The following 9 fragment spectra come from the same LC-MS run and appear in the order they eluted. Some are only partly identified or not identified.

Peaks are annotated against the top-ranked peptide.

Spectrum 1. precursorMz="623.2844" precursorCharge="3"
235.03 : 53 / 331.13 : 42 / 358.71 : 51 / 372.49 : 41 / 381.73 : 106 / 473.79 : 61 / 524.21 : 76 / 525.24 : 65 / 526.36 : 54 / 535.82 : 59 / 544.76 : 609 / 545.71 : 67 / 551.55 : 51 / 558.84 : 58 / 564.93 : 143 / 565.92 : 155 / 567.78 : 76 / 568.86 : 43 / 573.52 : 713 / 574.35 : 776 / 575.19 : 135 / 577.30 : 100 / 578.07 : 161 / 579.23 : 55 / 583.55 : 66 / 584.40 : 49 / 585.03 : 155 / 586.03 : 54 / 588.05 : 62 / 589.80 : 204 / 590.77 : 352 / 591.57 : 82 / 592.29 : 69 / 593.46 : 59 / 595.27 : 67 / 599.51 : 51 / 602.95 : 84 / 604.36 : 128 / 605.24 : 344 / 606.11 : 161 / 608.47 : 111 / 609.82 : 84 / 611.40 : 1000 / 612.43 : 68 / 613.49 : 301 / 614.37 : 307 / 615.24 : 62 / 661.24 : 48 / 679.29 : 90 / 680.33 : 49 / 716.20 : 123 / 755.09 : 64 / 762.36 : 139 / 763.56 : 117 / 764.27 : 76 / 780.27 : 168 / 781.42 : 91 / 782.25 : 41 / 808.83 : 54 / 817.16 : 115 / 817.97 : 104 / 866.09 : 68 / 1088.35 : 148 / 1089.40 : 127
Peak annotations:
| m/z | ion |
|---|---|
| 716.20 | y6 |
| 358.71 | y6 2+ |
| 1088.35 | y10 |
| 544.76 | y10 2+ |
| 595.27 | y11 2+ |
| 866.09 | y17 2+ |
| 235.03 | b2 |
| 592.29 | b6 |
| 679.29 | b7 |
| 780.27 | b8 |
| 589.80 | y12-H3PO4 2+ |
| 661.24 | b7-H2O |
| 762.36 | b8-H2O |
| 817.16 | y7 or y16 2+ |
| 590.77 | prec-H3PO4 3+ |
| 680.33 | b7 isotope |
| 781.42 | b8 isotope |
| 1089.40 | y10 isotope |
Interpretation: HPASAQSTPSSTPHAS[Phospho]PK (favoured, 75%); or HPASAQSTPSST[Phospho]PHASPK (outside chance, 10%)
Precursor neutral mass: 1866.831 Da

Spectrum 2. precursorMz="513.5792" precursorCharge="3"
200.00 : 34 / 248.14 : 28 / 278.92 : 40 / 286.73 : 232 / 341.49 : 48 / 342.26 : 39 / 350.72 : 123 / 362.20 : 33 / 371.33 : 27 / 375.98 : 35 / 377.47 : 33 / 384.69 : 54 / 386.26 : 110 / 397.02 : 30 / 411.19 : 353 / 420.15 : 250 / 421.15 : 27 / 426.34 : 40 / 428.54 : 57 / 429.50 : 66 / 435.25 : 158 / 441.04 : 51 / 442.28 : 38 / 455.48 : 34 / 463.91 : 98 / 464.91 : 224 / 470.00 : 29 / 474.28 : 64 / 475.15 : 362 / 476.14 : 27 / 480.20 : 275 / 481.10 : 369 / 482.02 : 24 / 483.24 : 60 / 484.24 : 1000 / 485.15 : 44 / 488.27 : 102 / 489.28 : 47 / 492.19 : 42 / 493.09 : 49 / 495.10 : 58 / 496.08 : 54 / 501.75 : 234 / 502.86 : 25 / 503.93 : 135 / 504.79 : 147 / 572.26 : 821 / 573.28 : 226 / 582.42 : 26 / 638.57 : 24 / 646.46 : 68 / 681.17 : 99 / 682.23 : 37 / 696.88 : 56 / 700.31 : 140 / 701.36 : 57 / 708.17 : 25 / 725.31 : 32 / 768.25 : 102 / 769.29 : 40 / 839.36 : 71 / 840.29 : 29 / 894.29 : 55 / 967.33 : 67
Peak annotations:
| m/z | ion |
|---|---|
| 248.14 | y2 |
| 475.15 | y4 |
| 572.26 | y5 |
| 286.73 | y5 2+ |
| 700.31 | y6 |
| 350.72 | y6 2+ |
| 386.26 | y7 2+ |
| 681.17 | b5 |
| 768.25 | b6 |
| 384.69 | b6 2+ |
| 839.36 | b7 |
| 420.15 | b7 2+ |
| 967.33 | b8 |
| 484.24 | b8 2+ |
| 696.88 | b12 2+ |
| 371.33 | b7-H3PO4 2+ |
| 411.19 | b7-H2O 2+ |
| 435.25 | b8-H3PO4 2+ |
| 481.10 | prec-H3PO4 3+ |
| 476.14 | y4 isotope |
| 573.28 | y5 isotope |
| 682.23 | b5 isotope |
| 701.36 | y6 isotope |
| 769.29 | b6 isotope |
| 840.29 | b7 isotope |
Interpretation: S[Phospho]REDLSAQPVQTK (probable, 85%); or SREDLS[Phospho]AQPVQTK (outside chance, 10%)
Calculated monoisotopic mass: 1537.7138 Da
Protein: Tight junction protein 1 (Tjp1, P39447)
Protein's organism: Mus musculus
Precursor neutral mass: 1537.716 Da
Stretches of unproven order: S1-L5, V10-Q11

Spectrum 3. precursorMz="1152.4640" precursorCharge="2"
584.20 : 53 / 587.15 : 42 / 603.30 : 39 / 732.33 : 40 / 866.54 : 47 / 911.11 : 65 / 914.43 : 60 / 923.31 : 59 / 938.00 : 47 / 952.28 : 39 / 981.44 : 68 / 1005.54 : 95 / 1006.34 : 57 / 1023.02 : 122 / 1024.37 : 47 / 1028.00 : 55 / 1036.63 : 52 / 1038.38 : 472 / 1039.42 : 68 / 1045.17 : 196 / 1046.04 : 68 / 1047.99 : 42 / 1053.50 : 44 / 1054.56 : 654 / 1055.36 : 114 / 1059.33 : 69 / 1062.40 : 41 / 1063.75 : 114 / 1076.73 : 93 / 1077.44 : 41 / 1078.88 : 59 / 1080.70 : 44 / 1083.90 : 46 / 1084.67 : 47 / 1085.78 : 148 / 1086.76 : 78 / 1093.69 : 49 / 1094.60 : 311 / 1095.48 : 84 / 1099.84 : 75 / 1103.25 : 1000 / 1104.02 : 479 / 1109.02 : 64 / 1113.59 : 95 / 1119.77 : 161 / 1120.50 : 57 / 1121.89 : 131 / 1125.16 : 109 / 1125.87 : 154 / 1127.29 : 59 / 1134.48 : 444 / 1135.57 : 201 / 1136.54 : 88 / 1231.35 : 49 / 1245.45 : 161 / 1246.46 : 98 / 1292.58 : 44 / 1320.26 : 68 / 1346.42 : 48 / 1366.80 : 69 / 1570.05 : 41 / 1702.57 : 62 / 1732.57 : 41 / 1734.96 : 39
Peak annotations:
| m/z | ion |
|---|---|
| 866.54 | y7 |
| 981.44 | y8 |
| 1245.45 | y10 |
| 1346.42 | y11 |
| 1702.57 | y15 |
| 1059.33 | b10 |
| 584.20 | b5-H2O |
| 1103.25 | prec-H3PO4 2+ |
| 1246.46 | y10 isotope |
Interpretation: EENQTGPTTTPS[Phospho]DTQDLDM[Oxidation]K (favoured, 70%); or EENQTGPTTT[Phospho]PSDTQDLDM[Oxidation]K (outside chance, 15%)
Protein: Paralemmin-1 (Palm, Q9Z0P4)
Protein's organism: Mus musculus
Precursor neutral mass: 2302.913 Da

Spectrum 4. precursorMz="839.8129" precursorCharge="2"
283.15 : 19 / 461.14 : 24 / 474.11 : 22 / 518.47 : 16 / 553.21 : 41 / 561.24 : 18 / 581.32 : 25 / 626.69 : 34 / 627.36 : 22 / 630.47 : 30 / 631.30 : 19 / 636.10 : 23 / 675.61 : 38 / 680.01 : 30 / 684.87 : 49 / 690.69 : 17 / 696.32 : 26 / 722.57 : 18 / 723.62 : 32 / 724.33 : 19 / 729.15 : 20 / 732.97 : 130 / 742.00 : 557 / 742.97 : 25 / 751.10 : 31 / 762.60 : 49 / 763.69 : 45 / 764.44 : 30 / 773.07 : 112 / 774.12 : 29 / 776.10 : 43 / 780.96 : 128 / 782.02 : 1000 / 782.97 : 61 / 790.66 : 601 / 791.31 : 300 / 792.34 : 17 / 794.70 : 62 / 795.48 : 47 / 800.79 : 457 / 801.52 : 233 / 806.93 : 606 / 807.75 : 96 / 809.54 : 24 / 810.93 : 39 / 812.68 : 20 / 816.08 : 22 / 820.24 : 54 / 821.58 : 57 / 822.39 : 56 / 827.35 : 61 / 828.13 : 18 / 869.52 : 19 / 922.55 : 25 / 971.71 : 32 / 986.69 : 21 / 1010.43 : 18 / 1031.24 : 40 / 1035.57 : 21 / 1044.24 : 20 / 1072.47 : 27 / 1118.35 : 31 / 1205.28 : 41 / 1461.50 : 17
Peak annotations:
| m/z | ion |
|---|---|
| 553.21 | y5 |
| 1031.24 | y9 |
| 1118.35 | y10 |
| 684.87 | y12 2+ |
| 474.11 | b3 |
| 790.66 | prec-H3PO4 2+ |
Interpretation: FYYSSGSS[Phospho]S[Phospho]PTHAK (favoured, 75%); or FYYSSGS[Phospho]SS[Phospho]PTHAK (outside chance, 10%)
Precursor neutral mass: 1677.611 Da

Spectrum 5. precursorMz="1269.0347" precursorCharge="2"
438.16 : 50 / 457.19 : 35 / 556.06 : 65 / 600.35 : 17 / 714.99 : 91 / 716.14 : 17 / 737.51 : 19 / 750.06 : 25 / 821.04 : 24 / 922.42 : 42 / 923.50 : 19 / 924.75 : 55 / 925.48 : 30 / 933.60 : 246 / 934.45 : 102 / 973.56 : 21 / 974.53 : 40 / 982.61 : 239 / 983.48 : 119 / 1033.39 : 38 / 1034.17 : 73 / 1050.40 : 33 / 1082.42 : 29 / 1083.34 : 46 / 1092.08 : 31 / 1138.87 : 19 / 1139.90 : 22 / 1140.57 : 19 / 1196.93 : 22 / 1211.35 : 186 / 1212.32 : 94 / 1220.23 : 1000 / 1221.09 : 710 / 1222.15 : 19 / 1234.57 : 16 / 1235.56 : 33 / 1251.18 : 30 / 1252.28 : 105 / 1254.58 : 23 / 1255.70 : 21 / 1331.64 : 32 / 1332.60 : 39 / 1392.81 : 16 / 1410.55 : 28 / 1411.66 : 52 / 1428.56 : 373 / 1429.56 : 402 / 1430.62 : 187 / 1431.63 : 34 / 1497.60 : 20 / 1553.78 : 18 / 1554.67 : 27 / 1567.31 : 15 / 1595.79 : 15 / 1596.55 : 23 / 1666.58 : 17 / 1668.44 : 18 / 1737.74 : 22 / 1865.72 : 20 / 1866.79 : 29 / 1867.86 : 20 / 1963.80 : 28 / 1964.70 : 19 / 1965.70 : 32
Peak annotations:
| m/z | ion |
|---|---|
| 600.35 | y4 |
| 922.42 | y7 |
| 1050.40 | y8 |
| 1234.57 | y10 |
| 1331.64 | y11 |
| 1428.56 | y12 |
| 714.99 | y12 2+ |
| 1737.74 | y15 |
| 1866.79 | y16 |
| 1963.80 | y17 |
| 982.61 | y17 2+ |
| 1082.42 | y19 2+ |
| 1139.90 | y20 2+ |
| 1410.55 | y12-H2O |
| 1411.66 | y12-NH3 |
| 1497.60 | y13-H3PO4 |
| 1865.72 | y17-H3PO4 |
| 933.60 | y17-H3PO4 2+ |
| 973.56 | y17-H2O 2+ |
| 457.19 | b4-H2O |
| 556.06 | b5-H2O |
| 1220.23 | prec-H3PO4 2+ |
| 923.50 | y7 isotope |
| 1429.56 | y12 isotope |
| 1867.86 | y16 isotope |
Interpretation: [Acetyl]-SEDTVPEAAS[Phospho]PPPSQGQHYFDR (secure, 99%)
Calculated monoisotopic mass: 2536.0544 Da
Protein: Beta-adducin (Add2, Q9QYB8)
Protein's organism: Mus musculus
Precursor neutral mass: 2536.055 Da
Stretches of unproven order: S1-E2, T4-V5, A8-S10, P13-S14, G16-H18, Y19-R22

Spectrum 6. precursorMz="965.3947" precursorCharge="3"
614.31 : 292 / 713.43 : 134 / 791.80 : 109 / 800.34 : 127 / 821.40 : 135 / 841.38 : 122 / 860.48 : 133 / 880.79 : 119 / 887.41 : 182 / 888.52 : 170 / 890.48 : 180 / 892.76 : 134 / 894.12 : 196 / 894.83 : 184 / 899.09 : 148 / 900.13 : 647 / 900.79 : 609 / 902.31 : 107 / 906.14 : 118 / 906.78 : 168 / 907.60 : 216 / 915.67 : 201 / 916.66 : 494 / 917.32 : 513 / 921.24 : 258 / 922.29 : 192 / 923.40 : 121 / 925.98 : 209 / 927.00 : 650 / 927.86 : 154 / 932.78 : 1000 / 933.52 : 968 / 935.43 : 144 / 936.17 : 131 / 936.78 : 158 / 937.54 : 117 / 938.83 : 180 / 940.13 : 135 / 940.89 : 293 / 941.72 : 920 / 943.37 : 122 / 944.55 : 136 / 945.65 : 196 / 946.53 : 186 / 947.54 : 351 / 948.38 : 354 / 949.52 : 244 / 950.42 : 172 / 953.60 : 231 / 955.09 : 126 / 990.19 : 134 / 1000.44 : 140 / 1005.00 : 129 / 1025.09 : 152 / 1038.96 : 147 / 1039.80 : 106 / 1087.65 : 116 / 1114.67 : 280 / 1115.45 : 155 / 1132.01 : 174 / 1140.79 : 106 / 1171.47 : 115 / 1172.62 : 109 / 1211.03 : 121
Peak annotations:
| m/z | ion |
|---|---|
| 614.31 | y6 |
| 713.43 | y7 |
| 800.34 | y8 |
| 887.41 | y9 |
| 1000.44 | y10 |
| 890.48 | b14 2+ |
| 947.54 | b15 2+ |
| 791.80 | b13-H3PO4 2+ |
| 1140.79 | b19 2+ or y20 2+ |
| 932.78 | prec-H3PO4 3+ |
Interpretation: T[Phospho]EAMTRDS[Phospho]SDEHC[Carbamidomethyl]VDISSVGTPLAR (outside chance, 25%); or T[Phospho]EAMTRDSS[Phospho]DEHC[Carbamidomethyl]VDISSVGTPLAR (outside chance, 20%); or T[Phospho]EAMT[Phospho]RDSSDEHC[Carbamidomethyl]VDISSVGTPLAR (outside chance, 15%); or TEAMTRDS[Phospho]S[Phospho]DEHC[Carbamidomethyl]VDISSVGTPLAR (outside chance, 15%)
Precursor neutral mass: 2893.162 Da

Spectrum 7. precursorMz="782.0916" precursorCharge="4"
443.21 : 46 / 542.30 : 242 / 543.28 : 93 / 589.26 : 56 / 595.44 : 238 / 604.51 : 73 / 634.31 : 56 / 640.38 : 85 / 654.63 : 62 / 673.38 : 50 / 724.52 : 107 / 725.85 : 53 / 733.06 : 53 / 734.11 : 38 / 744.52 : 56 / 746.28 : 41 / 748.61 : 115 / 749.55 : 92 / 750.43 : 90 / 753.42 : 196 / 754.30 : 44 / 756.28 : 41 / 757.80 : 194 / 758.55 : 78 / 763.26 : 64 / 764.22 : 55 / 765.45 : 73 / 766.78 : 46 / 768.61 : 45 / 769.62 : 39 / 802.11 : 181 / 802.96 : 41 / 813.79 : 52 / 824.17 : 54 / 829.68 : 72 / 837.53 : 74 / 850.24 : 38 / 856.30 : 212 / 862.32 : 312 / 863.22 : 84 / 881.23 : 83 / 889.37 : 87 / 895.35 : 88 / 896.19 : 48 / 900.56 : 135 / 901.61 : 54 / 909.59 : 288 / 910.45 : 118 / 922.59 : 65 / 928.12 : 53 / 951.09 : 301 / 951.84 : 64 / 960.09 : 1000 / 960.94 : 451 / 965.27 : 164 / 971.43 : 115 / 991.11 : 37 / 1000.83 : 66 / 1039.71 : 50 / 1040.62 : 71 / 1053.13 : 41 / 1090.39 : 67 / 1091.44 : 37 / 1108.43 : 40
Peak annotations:
| m/z | ion |
|---|---|
| 589.26 | y5 |
| 756.28 | y6 |
| 802.11 | y13 2+ |
| 837.53 | y14 2+ |
| 881.23 | y15 2+ |
| 960.09 | y17 2+ |
| 640.38 | y17 3+ |
| 1053.13 | y19 2+ |
| 862.32 | y23 3+ |
| 895.35 | y24 3+ |
| 971.43 | y26 3+ |
| 443.21 | b4 |
| 542.30 | b5 |
| 724.52 | y12-H3PO4 2+ |
| 900.56 | y16-H2O 2+ |
| 951.09 | y17-H2O 2+ |
| 991.11 | b20-H3PO4 2+ |
| 909.59 | y16 2+ or b19-H3PO4 2+ |
| 757.80 | prec-H3PO4 4+ |
| 543.28 | b5 isotope |
Interpretation: TLEVVS[Phospho]PSQSVTGSAGHTPYYQS[Phospho]PTDEK (favoured, 75%); or TLEVVSPS[Phospho]QSVTGSAGHTPYYQS[Phospho]PTDEK (outside chance, 5%)
Protein: Microtubule-associated protein 1B (Map1b, P14873)
Protein's organism: Mus musculus
Precursor neutral mass: 3124.337 Da

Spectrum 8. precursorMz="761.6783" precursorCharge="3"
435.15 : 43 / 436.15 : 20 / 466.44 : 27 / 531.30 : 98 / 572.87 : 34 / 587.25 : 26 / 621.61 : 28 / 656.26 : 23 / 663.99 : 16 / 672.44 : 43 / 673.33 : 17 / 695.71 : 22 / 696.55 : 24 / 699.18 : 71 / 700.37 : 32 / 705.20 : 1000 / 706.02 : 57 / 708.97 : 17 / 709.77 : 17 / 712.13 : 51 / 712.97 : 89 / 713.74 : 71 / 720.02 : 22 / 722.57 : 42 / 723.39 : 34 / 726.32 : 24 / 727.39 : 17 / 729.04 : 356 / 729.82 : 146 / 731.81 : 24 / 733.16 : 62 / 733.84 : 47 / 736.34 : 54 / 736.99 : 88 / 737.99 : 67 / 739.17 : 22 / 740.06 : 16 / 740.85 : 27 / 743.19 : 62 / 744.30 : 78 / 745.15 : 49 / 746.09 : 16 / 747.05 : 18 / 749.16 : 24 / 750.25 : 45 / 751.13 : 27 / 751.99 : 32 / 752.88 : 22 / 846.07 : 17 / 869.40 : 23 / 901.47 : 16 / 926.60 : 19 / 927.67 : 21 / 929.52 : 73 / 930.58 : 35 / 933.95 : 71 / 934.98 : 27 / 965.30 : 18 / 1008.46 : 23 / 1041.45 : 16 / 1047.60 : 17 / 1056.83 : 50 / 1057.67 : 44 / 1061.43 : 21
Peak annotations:
| m/z | ion |
|---|---|
| 587.25 | y5 |
| 1061.43 | y9 |
| 531.30 | y9 2+ |
| 929.52 | y16 2+ |
| 705.20 | y19 3+ |
| 656.26 | y6-H3PO4 |
| 736.34 | y6-H2O |
Interpretation: GLPSAGSKEDVT[Phospho]PPLS[Phospho]PDDLK (probable, 95%)
Calculated monoisotopic mass: 2282.0120 Da
Protein: Microtubule cross-linking factor 1 (Mtcl1, Q3UHU5)
Protein's organism: Mus musculus
Precursor neutral mass: 2282.013 Da
Stretches of unproven order: G1-L2, P3-A5, G6-T12, P13-S16, P17-K21

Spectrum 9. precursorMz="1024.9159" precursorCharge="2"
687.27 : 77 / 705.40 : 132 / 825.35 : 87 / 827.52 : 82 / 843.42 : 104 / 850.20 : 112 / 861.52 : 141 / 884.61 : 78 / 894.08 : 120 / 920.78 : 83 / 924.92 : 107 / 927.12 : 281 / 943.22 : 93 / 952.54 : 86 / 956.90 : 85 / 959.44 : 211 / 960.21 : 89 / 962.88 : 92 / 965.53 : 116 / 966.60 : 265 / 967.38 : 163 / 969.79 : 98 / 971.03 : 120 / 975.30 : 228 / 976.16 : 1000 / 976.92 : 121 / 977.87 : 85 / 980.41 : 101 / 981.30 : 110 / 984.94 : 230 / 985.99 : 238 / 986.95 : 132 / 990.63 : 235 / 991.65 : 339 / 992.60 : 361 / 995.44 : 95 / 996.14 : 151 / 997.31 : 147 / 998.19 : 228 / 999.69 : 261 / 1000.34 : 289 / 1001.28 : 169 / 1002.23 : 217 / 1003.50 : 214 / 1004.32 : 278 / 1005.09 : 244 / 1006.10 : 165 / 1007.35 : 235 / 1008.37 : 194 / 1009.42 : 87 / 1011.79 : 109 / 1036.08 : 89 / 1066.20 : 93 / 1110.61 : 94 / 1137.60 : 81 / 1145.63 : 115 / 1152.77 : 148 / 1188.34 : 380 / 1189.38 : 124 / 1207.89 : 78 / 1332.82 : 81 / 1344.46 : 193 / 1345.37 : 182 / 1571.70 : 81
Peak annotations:
| m/z | ion |
|---|---|
| 825.35 | y7 |
| 1188.34 | y10 |
| 1344.46 | y12 |
| 1571.70 | y15 |
| 894.08 | y18 2+ |
| 705.40 | b8 |
| 861.52 | b10 |
| 943.22 | y9-H3PO4 |
| 884.61 | y18-H2O 2+ |
| 687.27 | b8-H2O |
| 843.42 | b10-H2O |
| 976.16 | prec-H3PO4 2+ |
| 1345.37 | y12 isotope |
Interpretation: DFSGAGGIGVFSES[Phospho]SSVAS[Phospho]K (outside chance, 15%); or DFSGAGGIGVFSES[Phospho]SS[Phospho]VASK (outside chance, 15%); or DFSGAGGIGVFSESSS[Phospho]VAS[Phospho]K (outside chance, 10%); or DFSGAGGIGVFSESS[Phospho]SVAS[Phospho]K (outside chance, 10%)
Precursor neutral mass: 2047.817 Da

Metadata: Source organism: Mus musculus. Sample details: material: hippocampus; time: 9 months of age; extract: TiO2-enriched phosphopeptides. The digestion used trypsin. Data were collected with CID fragmentation on LTQ Orbitrap Elite. MS2 resolution: low (0.5 m/z tolerance).